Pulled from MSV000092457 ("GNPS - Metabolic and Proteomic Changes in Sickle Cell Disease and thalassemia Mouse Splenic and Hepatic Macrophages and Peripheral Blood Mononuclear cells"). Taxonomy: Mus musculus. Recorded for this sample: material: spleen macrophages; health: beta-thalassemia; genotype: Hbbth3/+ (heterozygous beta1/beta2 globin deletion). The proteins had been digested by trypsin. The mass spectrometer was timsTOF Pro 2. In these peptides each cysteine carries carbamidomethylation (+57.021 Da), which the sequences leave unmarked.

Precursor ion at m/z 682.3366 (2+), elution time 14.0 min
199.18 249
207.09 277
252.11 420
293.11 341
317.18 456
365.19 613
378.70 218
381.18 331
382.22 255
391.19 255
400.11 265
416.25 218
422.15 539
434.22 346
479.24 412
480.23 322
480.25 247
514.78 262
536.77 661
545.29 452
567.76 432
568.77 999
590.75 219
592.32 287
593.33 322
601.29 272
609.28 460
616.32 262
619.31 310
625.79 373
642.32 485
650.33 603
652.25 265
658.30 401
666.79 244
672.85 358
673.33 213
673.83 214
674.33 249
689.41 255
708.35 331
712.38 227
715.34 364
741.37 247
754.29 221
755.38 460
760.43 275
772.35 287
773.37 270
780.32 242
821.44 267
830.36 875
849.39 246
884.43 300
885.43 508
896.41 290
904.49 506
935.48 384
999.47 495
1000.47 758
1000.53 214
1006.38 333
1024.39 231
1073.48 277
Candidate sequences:
- LNHNLYEVM[Oxidation]SK (high, 99%)
Mods: oxidation on M9 | Elemental formula: C59H94N16O19S | Calculated mass: 1362.6602 Da | Mass error: -1.1 ppm | Bond coverage: 9 of 10
Marked peaks: 568.77 = y9++, 536.77 = y9-CH4SO++, 365.19 = b3+, 650.33 = prec-CH4SO++, 885.43 = y7+, 999.47 = y8+, 609.28 = b10++, 755.38 = b6+, 317.18 = y3-CH4SO+, 545.29 = y5-CH4SO+, 479.24 = b4+, 625.79 = y10++, 434.22 = y7-H2O++, 381.18 = y3+, 708.35 = y6-CH4SO+, 884.43 = b7+, 592.32 = b5+, 772.35 = y6+, 391.19 = internal NLY, 480.25 = y4+, 673.83 = prec-H2O++ iso1, 673.33 = prec-H2O++